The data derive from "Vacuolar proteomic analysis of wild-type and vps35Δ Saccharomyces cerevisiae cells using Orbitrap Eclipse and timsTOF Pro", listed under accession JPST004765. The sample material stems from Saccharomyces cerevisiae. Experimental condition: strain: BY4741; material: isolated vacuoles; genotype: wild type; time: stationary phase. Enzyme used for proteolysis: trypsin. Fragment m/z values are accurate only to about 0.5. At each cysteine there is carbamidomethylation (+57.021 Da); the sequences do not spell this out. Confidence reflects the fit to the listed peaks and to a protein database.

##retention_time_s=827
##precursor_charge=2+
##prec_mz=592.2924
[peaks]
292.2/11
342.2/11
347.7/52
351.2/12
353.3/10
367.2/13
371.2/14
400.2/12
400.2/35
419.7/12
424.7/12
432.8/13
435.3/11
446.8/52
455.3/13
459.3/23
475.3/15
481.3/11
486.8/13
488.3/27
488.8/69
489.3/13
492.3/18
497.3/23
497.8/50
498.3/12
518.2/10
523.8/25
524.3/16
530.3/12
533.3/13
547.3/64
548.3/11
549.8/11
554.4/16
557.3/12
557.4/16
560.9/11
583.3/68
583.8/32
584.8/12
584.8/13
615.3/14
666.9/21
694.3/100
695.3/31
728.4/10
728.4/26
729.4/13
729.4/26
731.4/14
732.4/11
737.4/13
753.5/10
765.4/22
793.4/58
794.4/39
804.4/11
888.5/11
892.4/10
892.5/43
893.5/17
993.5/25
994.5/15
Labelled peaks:
- y3, 292.2
- b4, 400.2
- b5, 547.3
- b6, 694.3
- b6^2+, 347.7
- b7, 793.4
- b8, 892.5
- b8^2+, 446.8
- b9, 993.5
- b5-NH3, 530.3
- p-H2O^2+, 583.3
- b5 isotope, 548.3
- b6 isotope, 695.3
- b8 isotope, 893.5
- b9 isotope, 994.5
Candidate peptides:
1) RGEGFM[Oxidation]VVTAT (secure, 98%)
Modifications: oxidation on M6
Chemical formula: C50H82N14O17S
Error: -0.1 ppm
Explained intensity: 41%
Bond coverage: 6 of 10
Order not fixed by the main ion series: R1-G4, A10-T11